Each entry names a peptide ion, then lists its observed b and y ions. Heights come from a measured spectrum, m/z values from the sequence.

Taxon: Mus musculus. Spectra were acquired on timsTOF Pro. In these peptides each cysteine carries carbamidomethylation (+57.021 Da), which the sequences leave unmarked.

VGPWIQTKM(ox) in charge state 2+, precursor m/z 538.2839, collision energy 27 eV
395.196 357 y3
440.229 553 b4
523.254 874 y4
553.313 901 b5
636.339 999 y5
681.372 392 b6
782.420 89 b7
822.418 589 y6
910.515 330 b8
919.471 223 y7
976.492 562 y8

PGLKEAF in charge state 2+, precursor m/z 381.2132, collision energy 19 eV
396.261 313 b4
494.261 556 y4
525.303 513 b5
596.340 565 b6
607.345 678 y5
664.366 999 y6

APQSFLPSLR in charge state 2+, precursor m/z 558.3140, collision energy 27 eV
297.156 228 b3
375.235 252 y3
384.188 319 b4
472.288 542 y4
531.256 999 b5
585.372 599 y5
644.340 314 b6
732.440 547 y6
741.393 95 b7
819.472 628 y7
947.531 500 y8
1044.584 271 y9

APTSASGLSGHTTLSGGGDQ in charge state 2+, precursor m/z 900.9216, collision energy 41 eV
428.214 679 b5
433.168 851 y5
515.246 752 b6
520.200 641 y6
572.267 715 b7
685.352 641 b8
734.332 999 y8
772.384 432 b9
966.464 419 b11
1067.512 284 b12

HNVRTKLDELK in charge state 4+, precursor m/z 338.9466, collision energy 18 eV
351.178 309 b3
368.714 491 b6^2+
373.226 476 y6^2+
389.239 396 y3
423.750 602 y7^2+
425.256 484 b7^2+
482.770 468 b8^2+
504.266 571 y4
547.291 999 b9^2+
551.335 198 y9^2+
603.833 491 b10^2+
608.326 333 b5
617.350 476 y5
736.421 500 b6
964.532 159 b8

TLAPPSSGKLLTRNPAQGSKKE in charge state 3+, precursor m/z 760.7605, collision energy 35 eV
404.250 488 y3
480.282 569 b5
548.304 465 y5
567.314 558 b6
676.362 581 y6
901.000 685 y17^2+
949.526 651 y18^2+
958.495 627 y9
998.053 848 y19^2+
1033.571 999 y20^2+

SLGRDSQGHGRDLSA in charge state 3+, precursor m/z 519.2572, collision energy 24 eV
378.193 432 y7^2+
406.704 990 y8^2+
469.726 702 b9^2+
470.733 549 y9^2+
514.249 585 y10^2+
529.273 180 b5
616.305 441 b6
618.321 810 y6
678.324 999 y13^2+
690.342 603 b13^2+
733.858 603 b14^2+
744.363 486 b7
755.379 405 y7
801.385 423 b8
812.401 315 y8
1027.492 162 y10

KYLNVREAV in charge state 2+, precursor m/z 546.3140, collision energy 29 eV
405.250 439 b3
474.267 614 y4
519.293 327 b4
573.336 112 y5
618.361 127 b5
687.378 897 y6
800.462 999 y7
903.505 112 b7
963.526 789 y8
974.542 166 b8

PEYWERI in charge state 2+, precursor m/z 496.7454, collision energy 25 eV
390.166 607 b3
417.246 176 y3
576.245 519 b4
603.325 696 y4
766.388 911 y5
895.431 999 y6